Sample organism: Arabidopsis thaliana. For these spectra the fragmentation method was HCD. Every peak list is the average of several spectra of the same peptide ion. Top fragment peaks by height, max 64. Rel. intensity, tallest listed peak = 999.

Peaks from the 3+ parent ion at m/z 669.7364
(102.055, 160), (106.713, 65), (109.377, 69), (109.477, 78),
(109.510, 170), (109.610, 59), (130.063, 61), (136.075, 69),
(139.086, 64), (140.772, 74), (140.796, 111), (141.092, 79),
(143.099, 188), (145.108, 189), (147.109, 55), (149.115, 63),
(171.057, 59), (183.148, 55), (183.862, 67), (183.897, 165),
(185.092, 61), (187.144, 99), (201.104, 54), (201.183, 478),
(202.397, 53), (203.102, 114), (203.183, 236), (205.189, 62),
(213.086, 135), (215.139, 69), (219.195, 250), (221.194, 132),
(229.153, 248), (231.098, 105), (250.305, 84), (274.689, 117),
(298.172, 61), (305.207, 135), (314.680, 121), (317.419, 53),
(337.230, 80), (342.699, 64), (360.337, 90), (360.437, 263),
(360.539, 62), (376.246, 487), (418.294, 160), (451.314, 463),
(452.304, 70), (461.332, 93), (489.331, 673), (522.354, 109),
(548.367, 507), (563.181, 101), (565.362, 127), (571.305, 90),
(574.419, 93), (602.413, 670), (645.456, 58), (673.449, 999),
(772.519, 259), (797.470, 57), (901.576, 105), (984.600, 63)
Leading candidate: (itraq8)-ALLAVETLTENPK(itraq8) (confident)
Modifications: an iTRAQ 8-plex tag on the N-terminus and an iTRAQ 8-plex tag on K13; Elemental formula: C76[13C]14H155N21[15N]2O27; Theoretical neutral mass: 2006.1873 Da; Explained intensity: 51%; Bond coverage: 7 of 12; Order not fixed by the main ion series: E6-N11
Peak assignments:
673.449 → b4
489.331 → b2
602.413 → b3
548.367 → y2
376.246 → b1
451.314 → y1
772.519 → b5
102.055 → imm. E
305.207 → tag ion
213.086 → int(ET-H2O)
274.689 → y2++
203.102 → int(ET-CO)
231.098 → int(ET)
187.144 → int(TL-CO)
574.419 → a3
461.332 → a2
215.139 → int(TL)
984.600 → b7-H2O
645.456 → a4